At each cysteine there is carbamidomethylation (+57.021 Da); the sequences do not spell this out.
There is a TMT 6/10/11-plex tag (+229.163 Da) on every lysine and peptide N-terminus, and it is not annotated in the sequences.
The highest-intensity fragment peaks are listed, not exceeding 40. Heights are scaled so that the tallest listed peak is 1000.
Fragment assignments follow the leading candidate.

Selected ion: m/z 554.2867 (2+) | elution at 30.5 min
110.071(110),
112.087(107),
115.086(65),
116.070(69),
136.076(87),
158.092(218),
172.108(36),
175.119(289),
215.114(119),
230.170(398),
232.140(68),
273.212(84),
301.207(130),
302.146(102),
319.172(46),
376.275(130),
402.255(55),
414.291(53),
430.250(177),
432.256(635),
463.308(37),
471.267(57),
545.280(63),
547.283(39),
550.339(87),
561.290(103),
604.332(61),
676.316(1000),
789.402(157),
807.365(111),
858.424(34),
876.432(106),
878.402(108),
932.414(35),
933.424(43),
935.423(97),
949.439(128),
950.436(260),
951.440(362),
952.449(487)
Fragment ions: 175.119 y1+ +R; 232.140 y2+ +G; 319.172 y3+ +S; 432.256 y4+ +L; 547.283 y5+ +D; 807.365 y7+ +EM; 301.207 b1+ +A; 430.250 b2+ +E; 561.290 b3+ +M; 676.316 b4+ +D; 789.402 b5+ +L; 876.432 b6+ +S; 158.092 y1-NH3+; 215.114 y2-NH3+; 302.146 y3-NH3+; 858.424 b6-H2O+; 273.212 a1+; 402.255 a2+; 545.280 parent-H2O++; 112.087 immonium R-NH3; 230.170 cleaved tag
Possible peptides: {"AEMDLSGR": "99%"}
Monoisotopic mass: 1106.5593 Da
Mass error: -0.4 ppm
Intensity explained: 64%
Protein match: Coagulation factor XIII A chain (F13a1, Q8BH61)
Species: Mus musculus
Stretches of unproven order: none

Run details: The sample comes from Mus musculus. Conditions of this sample: strain: C57BL/6N; sex: male and female mixed in TMT set. The protease used was trypsin. The fragmentation method was HCD, and the measurements were made on Orbitrap Exploris 240.